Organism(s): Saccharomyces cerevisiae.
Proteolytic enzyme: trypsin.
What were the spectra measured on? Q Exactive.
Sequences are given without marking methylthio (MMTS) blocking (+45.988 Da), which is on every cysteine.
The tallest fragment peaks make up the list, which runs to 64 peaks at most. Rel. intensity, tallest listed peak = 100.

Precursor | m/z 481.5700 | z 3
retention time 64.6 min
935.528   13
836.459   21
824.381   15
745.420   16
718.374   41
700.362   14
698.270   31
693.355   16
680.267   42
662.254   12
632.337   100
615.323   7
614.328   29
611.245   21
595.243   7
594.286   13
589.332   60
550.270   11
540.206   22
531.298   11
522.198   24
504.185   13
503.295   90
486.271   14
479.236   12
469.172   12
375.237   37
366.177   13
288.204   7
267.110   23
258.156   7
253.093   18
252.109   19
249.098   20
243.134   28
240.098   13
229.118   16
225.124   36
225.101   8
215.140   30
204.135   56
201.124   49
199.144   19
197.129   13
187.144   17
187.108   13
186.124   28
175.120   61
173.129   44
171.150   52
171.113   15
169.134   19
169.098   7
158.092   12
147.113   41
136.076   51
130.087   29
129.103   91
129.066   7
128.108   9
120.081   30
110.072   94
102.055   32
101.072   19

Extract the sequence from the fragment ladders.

Precursor m/z = 481.5700, charge = 3+, neutral mass = 1441.688 Da.

y series, read from the C-terminus, beginning at water plus a proton (19.018):
y1 175.120: +156.102 = R
y2 288.204: +113.084 = L/I
y3 375.237: +87.033 = S
y4 503.295: +128.058 = Q
y5 632.337: +129.042 = E
y6 745.420: +113.083 = L/I
Interval from the last y ion to the full peptide (MH+): 697.28 = an unresolved gap

Start at 1.007 (a proton) and follow the b series from the N-terminus:
b2 267.110: +266.103 = possibly E + H (order not shown)
b4 469.172: +202.062 = possibly A + M, or D + S (order not shown)
b5 540.206: +71.034 = A
b6 611.245: +71.039 = A
b7 698.270: +87.025 = S

So far the sequence reads [266.103 Da][202.062 Da]AASLEQSLR, with masses in place of the unread parts. Any L could be I.

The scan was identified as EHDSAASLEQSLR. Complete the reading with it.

EH accounts for the 266.103 gap (calc. 266.102).
DS accounts for the 202.062 gap (calc. 202.059).
The peptide's calculated mass is 1441.680 Da.

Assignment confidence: probable, 90%
Fragment ions:
175.120 y1
288.204 y2
375.237 y3
503.295 y4
632.337 y5
745.420 y6
267.110 b2
469.172 b4
540.206 b5
611.245 b6
698.270 b7
158.092 y1-NH3
486.271 y4-NH3
614.328 y5-H2O
249.098 b2-H2O
522.198 b5-H2O
680.267 b7-H2O
102.055 a1
101.072 Imm-Q
110.072 Imm-H